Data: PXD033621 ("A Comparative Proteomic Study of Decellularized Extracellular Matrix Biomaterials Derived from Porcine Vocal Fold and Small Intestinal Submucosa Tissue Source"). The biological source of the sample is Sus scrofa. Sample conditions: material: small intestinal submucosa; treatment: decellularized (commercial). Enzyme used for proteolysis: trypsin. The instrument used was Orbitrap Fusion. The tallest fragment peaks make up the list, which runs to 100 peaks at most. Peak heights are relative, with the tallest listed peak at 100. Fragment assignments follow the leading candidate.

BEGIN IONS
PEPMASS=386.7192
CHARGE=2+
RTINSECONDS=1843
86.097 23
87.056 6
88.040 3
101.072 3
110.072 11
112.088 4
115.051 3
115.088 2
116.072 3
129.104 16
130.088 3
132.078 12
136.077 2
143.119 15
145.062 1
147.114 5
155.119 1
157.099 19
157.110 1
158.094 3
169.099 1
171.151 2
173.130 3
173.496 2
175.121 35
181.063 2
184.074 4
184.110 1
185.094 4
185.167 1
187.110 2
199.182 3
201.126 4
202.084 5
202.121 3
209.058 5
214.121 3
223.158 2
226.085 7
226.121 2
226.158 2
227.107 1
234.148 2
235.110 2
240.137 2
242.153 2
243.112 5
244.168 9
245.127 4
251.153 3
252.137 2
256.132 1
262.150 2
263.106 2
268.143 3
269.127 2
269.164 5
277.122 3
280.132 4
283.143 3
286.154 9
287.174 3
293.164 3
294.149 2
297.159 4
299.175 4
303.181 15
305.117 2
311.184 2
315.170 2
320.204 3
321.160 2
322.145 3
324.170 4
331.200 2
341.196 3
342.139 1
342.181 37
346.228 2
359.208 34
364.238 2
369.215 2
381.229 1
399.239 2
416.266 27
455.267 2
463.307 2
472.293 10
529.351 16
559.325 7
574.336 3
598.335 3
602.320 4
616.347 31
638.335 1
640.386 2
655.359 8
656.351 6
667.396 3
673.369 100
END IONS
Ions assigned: 175.121 -> y1, 262.150 -> y2, 359.208 -> y3, 472.293 -> y4, 559.325 -> y5, 616.347 -> y6, 673.369 -> y7, 157.099 -> b2, 214.121 -> b3, 157.110 -> y1-H2O, 158.094 -> y1-NH3, 245.127 -> y2-NH3, 341.196 -> y3-H2O, 342.181 -> y3-NH3, 455.267 -> y4-NH3, 598.335 -> y6-H2O, 655.359 -> y7-H2O, 283.143 -> b4-H2O, 129.104 -> a2, 87.056 -> int(GG-CO), 115.051 -> int(GG), 145.062 -> int(GS), 173.130 -> int(SL-CO), 184.074 -> int(GGS-H2O), 185.094 -> int(PS), 201.126 -> int(SL), 202.084 -> int(GGS), 315.170 -> int(GGSL), 86.097 -> imm(L/I), 112.088 -> imm(R-NH3)
Sequence: VGGSLPSR 0.99
Modified residues: none
Precursor mass error: -0.1 ppm
Cleavages seen: 7 of 7
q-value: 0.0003